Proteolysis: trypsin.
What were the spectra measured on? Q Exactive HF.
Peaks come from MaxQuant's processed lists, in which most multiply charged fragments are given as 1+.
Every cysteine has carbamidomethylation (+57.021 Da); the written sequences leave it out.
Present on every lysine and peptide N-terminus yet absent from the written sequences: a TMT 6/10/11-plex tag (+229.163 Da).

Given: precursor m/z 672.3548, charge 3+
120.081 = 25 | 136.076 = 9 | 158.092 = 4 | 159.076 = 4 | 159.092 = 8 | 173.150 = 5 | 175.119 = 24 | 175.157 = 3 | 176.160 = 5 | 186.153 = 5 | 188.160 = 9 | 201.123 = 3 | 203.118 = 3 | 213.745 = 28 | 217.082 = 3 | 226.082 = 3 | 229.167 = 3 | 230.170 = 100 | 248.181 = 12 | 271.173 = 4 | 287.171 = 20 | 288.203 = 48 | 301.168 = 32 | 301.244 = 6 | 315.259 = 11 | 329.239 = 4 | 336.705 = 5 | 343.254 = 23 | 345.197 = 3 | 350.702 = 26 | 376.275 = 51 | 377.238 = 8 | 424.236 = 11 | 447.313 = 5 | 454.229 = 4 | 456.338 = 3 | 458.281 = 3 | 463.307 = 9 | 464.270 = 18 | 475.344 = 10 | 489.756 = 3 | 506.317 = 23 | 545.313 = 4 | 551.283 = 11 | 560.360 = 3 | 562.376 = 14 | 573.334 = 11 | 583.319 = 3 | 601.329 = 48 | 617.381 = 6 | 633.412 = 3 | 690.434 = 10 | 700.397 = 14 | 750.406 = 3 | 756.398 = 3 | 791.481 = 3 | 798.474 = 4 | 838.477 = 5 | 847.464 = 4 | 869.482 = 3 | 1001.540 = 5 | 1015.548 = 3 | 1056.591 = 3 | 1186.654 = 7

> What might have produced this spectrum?
FAH(ox)VFMMDTGASVK (near certain, 99%)

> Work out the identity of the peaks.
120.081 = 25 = imm. F | 136.076 = 9 = none | 158.092 = 4 = none | 159.076 = 4 = none | 159.092 = 8 = none | 173.150 = 5 = none | 175.119 = 24 = none | 175.157 = 3 = none | 176.160 = 5 = none | 186.153 = 5 = none | 188.160 = 9 = none | 201.123 = 3 = none | 203.118 = 3 = none | 213.745 = 28 = none | 217.082 = 3 = none | 226.082 = 3 = none | 229.167 = 3 = none | 230.170 = 100 = tag ion | 248.181 = 12 = none | 271.173 = 4 = none | 287.171 = 20 = none | 288.203 = 48 = none | 301.168 = 32 = b3++ | 301.244 = 6 = none | 315.259 = 11 = none | 329.239 = 4 = none | 336.705 = 5 = none | 343.254 = 23 = none | 345.197 = 3 = none | 350.702 = 26 = b4++ | 376.275 = 51 = y1 | 377.238 = 8 = b1 | 424.236 = 11 = b5++ | 447.313 = 5 = none | 454.229 = 4 = none | 456.338 = 3 = none | 458.281 = 3 = none | 463.307 = 9 = none | 464.270 = 18 = none | 475.344 = 10 = y2 | 489.756 = 3 = b6++ | 506.317 = 23 = none | 545.313 = 4 = none | 551.283 = 11 = none | 560.360 = 3 = none | 562.376 = 14 = y3 | 573.334 = 11 = a3 | 583.319 = 3 = b3-H2O | 601.329 = 48 = b3 | 617.381 = 6 = none | 633.412 = 3 = y4 | 690.434 = 10 = y5 | 700.397 = 14 = b4 | 750.406 = 3 = none | 756.398 = 3 = none | 791.481 = 3 = y6 | 798.474 = 4 = none | 838.477 = 5 = none | 847.464 = 4 = b5 | 869.482 = 3 = none | 1001.540 = 5 = none | 1015.548 = 3 = none | 1056.591 = 3 = none | 1186.654 = 7 = none